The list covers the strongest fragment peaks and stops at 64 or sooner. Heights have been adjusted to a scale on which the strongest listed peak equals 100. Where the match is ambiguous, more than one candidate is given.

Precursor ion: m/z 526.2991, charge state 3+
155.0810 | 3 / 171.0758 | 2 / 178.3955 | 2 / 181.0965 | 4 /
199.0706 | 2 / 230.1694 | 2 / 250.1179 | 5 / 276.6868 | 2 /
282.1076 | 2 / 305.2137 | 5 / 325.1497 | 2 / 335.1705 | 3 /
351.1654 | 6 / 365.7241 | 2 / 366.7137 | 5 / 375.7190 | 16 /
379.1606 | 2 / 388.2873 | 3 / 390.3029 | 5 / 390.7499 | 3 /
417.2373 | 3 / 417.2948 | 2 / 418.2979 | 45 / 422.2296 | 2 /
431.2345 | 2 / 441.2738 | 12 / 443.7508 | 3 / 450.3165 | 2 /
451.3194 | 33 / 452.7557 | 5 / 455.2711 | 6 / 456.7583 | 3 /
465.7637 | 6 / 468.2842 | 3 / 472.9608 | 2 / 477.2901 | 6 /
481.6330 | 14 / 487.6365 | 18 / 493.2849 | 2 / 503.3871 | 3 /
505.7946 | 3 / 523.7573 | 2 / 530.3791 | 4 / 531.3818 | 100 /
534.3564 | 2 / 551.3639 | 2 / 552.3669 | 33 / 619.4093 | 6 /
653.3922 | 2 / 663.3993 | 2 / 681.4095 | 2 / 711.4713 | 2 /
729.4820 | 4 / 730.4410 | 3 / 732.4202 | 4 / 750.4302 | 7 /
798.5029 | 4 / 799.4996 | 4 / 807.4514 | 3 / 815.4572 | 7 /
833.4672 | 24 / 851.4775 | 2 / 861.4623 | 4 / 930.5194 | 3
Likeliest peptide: [+304.2071]-ILPTS[+79.9663]ETK[+304.2071]
Reliability: high, 99%
Modifications: a TMTpro tag on the N-terminus, phosphorylation on S5 and a TMTpro tag on K8
Molecular formula: C55[13C]14H120N11[15N]4O23P
Theoretical neutral mass: 1575.8770 Da
Precursor error: -1.0 ppm
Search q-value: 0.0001
From protein: Protein SON (SON, P18583)
Position in protein: 1566-1573
Organism: Homo sapiens
Order not shown by the fragments: P3-T4
Matched peaks:
155.0810 | 3 n/a / 171.0758 | 2 n/a / 178.3955 | 2 n/a / 181.0965 | 4 n/a /
199.0706 | 2 n/a / 230.1694 | 2 n/a / 250.1179 | 5 n/a / 276.6868 | 2 y2^2+ /
282.1076 | 2 n/a / 305.2137 | 5 whole tag / 325.1497 | 2 n/a / 335.1705 | 3 n/a /
351.1654 | 6 n/a / 365.7241 | 2 n/a / 366.7137 | 5 n/a / 375.7190 | 16 y4-H3PO4^2+ /
379.1606 | 2 n/a / 388.2873 | 3 n/a / 390.3029 | 5 a1 / 390.7499 | 3 n/a /
417.2373 | 3 n/a / 417.2948 | 2 n/a / 418.2979 | 45 b1 / 422.2296 | 2 n/a /
431.2345 | 2 n/a / 441.2738 | 12 n/a / 443.7508 | 3 n/a / 450.3165 | 2 n/a /
451.3194 | 33 y1 / 452.7557 | 5 n/a / 455.2711 | 6 n/a / 456.7583 | 3 n/a /
465.7637 | 6 n/a / 468.2842 | 3 n/a / 472.9608 | 2 n/a / 477.2901 | 6 n/a /
481.6330 | 14 n/a / 487.6365 | 18 n/a / 493.2849 | 2 n/a / 503.3871 | 3 a2 /
505.7946 | 3 n/a / 523.7573 | 2 y6^2+ / 530.3791 | 4 n/a / 531.3818 | 100 b2 /
534.3564 | 2 y2-H2O / 551.3639 | 2 n/a / 552.3669 | 33 y2 / 619.4093 | 6 n/a /
653.3922 | 2 n/a / 663.3993 | 2 y3-H2O / 681.4095 | 2 y3 / 711.4713 | 2 b4-H2O /
729.4820 | 4 b4 / 730.4410 | 3 n/a / 732.4202 | 4 n/a / 750.4302 | 7 y4-H3PO4 /
798.5029 | 4 b5-H3PO4 / 799.4996 | 4 b5-H3PO4 iso1 / 807.4514 | 3 n/a / 815.4572 | 7 n/a /
833.4672 | 24 n/a / 851.4775 | 2 y5-H3PO4 / 861.4623 | 4 n/a / 930.5194 | 3 n/a

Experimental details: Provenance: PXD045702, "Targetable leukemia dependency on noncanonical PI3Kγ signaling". Sample origin: Homo sapiens. The study examines the dependency of acute leukemia cells on noncanonical PI3Kγ signaling, including PAK1 as a substrate, and the effects of the PI3Kγ inhibitor eganelisib. These runs are two injections of one TMTpro-18plex multiplexed phosphopeptide-enriched sample, so the conditions are mixed within each run. Recorded for this sample: extract: phosphopeptide enrichment (Fe-NTA). Digest: trypsin. The fragmentation method was HCD, and the measurements were made on Orbitrap Fusion Lumos.